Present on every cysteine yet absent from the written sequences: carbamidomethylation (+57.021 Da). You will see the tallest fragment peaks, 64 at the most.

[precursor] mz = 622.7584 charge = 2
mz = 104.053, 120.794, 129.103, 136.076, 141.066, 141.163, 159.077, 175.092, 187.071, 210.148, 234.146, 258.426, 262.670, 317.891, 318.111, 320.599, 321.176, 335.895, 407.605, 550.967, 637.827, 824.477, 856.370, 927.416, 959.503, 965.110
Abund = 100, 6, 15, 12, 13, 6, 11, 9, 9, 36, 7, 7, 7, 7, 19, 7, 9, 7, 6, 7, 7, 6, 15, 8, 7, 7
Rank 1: ADMAAYDADSSK (probable, 90%)
Modifications: none
Formula: C50H77N13O22S
Mass error: -0.3 ppm
Backbone bonds with an ion: 5 of 11
Species: Cupriavidus necator
Stretches of unproven order: A1-D2, A5-D9, S11-K12
Peak assignments:
- immonium M, 104.05
- y1-18, 129.10
- immonium Y, 136.08
- a2, 159.08
- b2, 187.07
- y2, 234.15
- b3, 318.11
- y3, 321.18
- y8, 856.37
- y9, 927.42

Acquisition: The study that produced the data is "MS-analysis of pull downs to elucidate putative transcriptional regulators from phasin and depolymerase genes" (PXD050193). Species: Cupriavidus necator H16. Sample conditions: strain: Re2058/pCB113 (derived from H16); material: promoter pull-down eluate from crude protein extract; medium: mineral salts medium with canola oil and urea; treatment: promoter DNA pull-down. Digestion of the proteins employed trypsin. The instrument was Q Exactive HF. Fragment m/z values are singly charged equivalents where a charge could be assigned, and as recorded otherwise.